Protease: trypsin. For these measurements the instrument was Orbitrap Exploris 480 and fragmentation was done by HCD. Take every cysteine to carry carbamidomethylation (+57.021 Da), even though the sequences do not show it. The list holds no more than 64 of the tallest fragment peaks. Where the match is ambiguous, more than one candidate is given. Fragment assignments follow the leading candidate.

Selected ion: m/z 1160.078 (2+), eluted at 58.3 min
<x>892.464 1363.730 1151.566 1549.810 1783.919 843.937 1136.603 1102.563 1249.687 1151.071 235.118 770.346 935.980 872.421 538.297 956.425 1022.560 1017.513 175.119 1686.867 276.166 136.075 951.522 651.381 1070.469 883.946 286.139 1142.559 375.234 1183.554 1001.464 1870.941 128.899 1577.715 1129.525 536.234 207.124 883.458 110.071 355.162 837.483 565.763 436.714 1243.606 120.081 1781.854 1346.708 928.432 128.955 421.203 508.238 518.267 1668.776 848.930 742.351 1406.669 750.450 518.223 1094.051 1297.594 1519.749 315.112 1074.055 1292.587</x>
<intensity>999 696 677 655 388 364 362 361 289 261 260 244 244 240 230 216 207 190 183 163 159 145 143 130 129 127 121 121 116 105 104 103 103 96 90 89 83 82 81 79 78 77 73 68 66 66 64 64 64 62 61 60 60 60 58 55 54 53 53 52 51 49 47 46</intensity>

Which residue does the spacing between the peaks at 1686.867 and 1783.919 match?
The gap is 97.052, which matches proline (P), residue mass 97.053.

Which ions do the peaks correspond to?
imm H (110.07), imm Y (136.08), y1 (175.12), int PH-CO (207.12), int PH (235.12), y2 (276.17), b3 (286.14), y3 (375.23), a5 (508.24), b5-H2O (518.22), b5 (536.23), y4 (538.30), y5 (651.38), a7 (742.35), y6 (750.45), b7 (770.35), y7 (837.48), y14++ (843.94), y15-H2O++ (883.46), y15-NH3++ (883.95), y15++ (892.46), a8 (928.43), y16++ (935.98), y8 (951.52), b8 (956.43), y17++ (1017.51), y9 (1022.56), b9 (1070.47), y18++ (1074.06), y19-NH3++ (1094.05), y19++ (1102.56), y10 (1136.60), prec-H2O++ (1151.07), prec-NH3++ (1151.57), b10 (1183.55), y11 (1249.69), b11 (1297.59), y12-NH3 (1346.71), y12 (1363.73), y13 (1549.81), b15 (1668.78), y14 (1686.87), b16 (1781.85), y15 (1783.92), y16 (1870.94)

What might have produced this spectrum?
1) N(deam)GIYSPHWNLNANSVIYVTR [confident]